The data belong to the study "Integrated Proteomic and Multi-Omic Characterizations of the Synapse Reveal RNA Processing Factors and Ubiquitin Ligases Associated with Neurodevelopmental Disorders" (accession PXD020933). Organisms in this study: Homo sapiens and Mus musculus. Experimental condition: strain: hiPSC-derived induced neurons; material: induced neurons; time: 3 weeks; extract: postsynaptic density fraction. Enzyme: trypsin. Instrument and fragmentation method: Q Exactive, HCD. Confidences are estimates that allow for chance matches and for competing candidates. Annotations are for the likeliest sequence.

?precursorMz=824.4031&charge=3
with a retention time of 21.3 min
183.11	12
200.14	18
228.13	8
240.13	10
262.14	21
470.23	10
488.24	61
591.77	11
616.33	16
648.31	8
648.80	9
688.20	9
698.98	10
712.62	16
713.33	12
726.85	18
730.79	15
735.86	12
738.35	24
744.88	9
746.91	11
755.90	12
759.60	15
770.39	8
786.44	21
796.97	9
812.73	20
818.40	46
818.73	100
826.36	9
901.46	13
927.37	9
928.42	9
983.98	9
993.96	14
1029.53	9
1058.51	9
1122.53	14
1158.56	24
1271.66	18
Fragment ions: 262.14 -> y2 +DK, 488.24 -> y4 +PE, 616.33 -> y5 +K, 786.44 -> y7 +GI, 901.46 -> y8 +D, 1029.53 -> y9 +Q, 1158.56 -> y10 +E, 1271.66 -> y11 +I, 993.96 -> y17²⁺, 1122.53 -> y19²⁺ +EK, 228.13 -> b2 +QV, 928.42 -> b16²⁺, 470.23 -> y4-H2O, 755.90 -> y13-NH3²⁺, 927.37 -> b8-NH3, 591.77 -> b10-H2O²⁺, 648.31 -> b11-H2O²⁺, 648.80 -> b11-NH3²⁺, 713.33 -> b12-NH3²⁺, 983.98 -> b17-NH3²⁺, 200.14 -> a2, 818.40 -> prec-H2O³⁺, 818.73 -> prec-NH3³⁺
Ranked matches:
* QVEKNDDDQKIEQDGIKPEDK | 99%
PTMs: none | Formula: C102H167N29O42 | Calculated mass: 2470.1823 Da | Precursor mass error: +2.1 ppm | Backbone bonds with an ion: 10 of 20 | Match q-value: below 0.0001 | Protein match: Neuromodulin (GAP43, P17677) | Location: 10-30 | Neutral mass: 2470.187 Da